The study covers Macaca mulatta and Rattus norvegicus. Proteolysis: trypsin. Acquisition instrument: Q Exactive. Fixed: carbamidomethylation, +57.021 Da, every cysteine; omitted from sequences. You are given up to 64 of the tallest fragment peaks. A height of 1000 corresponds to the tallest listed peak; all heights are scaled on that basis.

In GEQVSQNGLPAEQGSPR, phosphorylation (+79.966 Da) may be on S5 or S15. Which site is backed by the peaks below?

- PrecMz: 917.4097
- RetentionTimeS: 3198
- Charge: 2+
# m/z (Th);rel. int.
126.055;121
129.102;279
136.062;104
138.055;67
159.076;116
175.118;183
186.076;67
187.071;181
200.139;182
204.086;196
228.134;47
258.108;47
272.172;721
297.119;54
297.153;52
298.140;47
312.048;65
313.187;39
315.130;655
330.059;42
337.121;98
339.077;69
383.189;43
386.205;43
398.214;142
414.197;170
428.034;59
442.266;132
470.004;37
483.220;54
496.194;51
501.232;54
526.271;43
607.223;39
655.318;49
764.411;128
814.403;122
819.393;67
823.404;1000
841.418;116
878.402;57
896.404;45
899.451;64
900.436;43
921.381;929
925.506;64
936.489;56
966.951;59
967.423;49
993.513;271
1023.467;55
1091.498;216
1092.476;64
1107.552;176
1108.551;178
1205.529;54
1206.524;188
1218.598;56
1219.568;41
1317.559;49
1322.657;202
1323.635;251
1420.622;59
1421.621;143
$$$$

Fits S15, not S5: b(5)+ at 501.232, y(8)+ at 921.381 and y(11)+ at 1205.529. The site is S15, that is, GEQVSQNGLPAEQGS(+79.97)PR.

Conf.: 0.99
Ions assigned: a(2)+ = 159.076; y(1)+ = 175.118; b(2)+ = 187.071; QV-CO internal = 200.139; QV internal = 228.134; EQ internal = 258.108; y(2)+ = 272.172; b(3)-H2O+ = 297.119; PAE internal = 298.140; b(3)+ = 315.130; a(4)+ = 386.205; y(4)-H3PO4+ = 398.214; b(4)+ = 414.197; b(5)-H2O+ = 483.220; y(4)+ = 496.194; b(5)+ = 501.232; y(5)-H3PO4+ = 526.271; y(5)-NH3+ = 607.223; y(6)-H3PO4+ = 655.318; y(8)-H3PO4+ = 823.404; b(9)-NH3+ = 896.404; y(8)+ = 921.381; y(9)-H3PO4+ = 936.489; y(10)-H3PO4+ = 993.513; y(11)-H3PO4+ = 1107.552; y(11)-H3PO4+ M+1 = 1108.551; y(11)+ = 1205.529; y(13)+ = 1420.622